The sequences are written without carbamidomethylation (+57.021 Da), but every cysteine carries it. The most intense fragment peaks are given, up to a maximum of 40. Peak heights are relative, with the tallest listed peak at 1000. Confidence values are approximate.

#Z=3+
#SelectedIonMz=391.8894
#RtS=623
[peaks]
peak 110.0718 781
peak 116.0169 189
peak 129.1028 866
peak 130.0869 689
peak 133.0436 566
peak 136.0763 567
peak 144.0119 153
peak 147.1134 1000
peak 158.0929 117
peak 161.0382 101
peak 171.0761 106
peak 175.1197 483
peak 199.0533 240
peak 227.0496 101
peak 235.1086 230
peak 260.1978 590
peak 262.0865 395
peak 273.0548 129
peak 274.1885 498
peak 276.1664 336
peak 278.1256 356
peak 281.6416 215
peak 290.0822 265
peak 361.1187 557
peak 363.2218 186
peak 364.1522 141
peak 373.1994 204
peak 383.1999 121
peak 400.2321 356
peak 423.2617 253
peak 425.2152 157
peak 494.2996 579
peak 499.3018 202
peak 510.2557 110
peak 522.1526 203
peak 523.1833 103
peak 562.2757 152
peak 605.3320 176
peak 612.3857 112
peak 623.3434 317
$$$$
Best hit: HSTVHIVPQR
Conf.: 99%
Calculated monoisotopic mass: 1172.6414 Da | Intensity explained: 20% | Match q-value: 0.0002 | Protein: Mitogen-activated protein kinase kinase kinase 21 (MAP3K21, Q5TCX8) | Order taken from the database: H1-V4, P8-Q9
Fragment assignments: y(1) at 175.1197 | y(3) at 400.2321 | y(4) at 499.3018 | y(5) at 612.3857 | b(4) at 425.2152 | b(5) at 562.2757 | b(5)++ at 281.6416 | y(1)-NH3 at 158.0929 | immonium H at 110.0718

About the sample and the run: Material from Homo sapiens was analysed. The study sought to define the protein interaction partners of DDHD2, whose mutation causes spastic paraplegia type 54. FLAG-tagged DDHD2 was transiently expressed in 293T cells treated with oleic acid, immunoprecipitated with anti-FLAG beads, and the co-purified proteins were identified by mass spectrometry. Experimental condition: strain: 293T; material: cell lysate; genotype: FLAG-DDHD2 overexpression; treatment: oleic acid; extract: anti-FLAG immunoprecipitation. enzyme=trypsin. Precursors were fragmented using HCD; instrument: Orbitrap Fusion Lumos.